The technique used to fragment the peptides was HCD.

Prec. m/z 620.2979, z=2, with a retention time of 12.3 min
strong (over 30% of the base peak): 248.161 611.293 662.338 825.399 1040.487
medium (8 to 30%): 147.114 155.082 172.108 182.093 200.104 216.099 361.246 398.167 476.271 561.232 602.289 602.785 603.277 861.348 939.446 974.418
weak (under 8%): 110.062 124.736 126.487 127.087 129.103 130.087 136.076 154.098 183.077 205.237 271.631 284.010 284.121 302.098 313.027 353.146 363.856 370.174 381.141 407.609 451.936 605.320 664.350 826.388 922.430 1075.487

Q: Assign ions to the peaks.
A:
  147.114 y1
  248.161 y2
  361.246 y3
  476.271 y4
  605.320 y5
  662.338 y6
  825.399 y7
  939.446 y8
  1040.487 y9
  200.104 b2
  129.103 y1-H2O
  130.087 y1-NH3
  922.430 y8-NH3
  182.093 b2-H2O
  183.077 b2-NH3
  284.121 b3-NH3
  398.167 b4-NH3
  561.232 b5-NH3
  861.348 b8-H2O
  974.418 b9-H2O
  1075.487 b10-H2O
  172.108 a2
  611.293 parent-H2O^2
  216.099 TN internal
  302.098 GED internal
  136.076 imm(Y)

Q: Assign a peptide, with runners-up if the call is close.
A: QATNYGEDLTK
Confidence: very high
Runners-up: n/a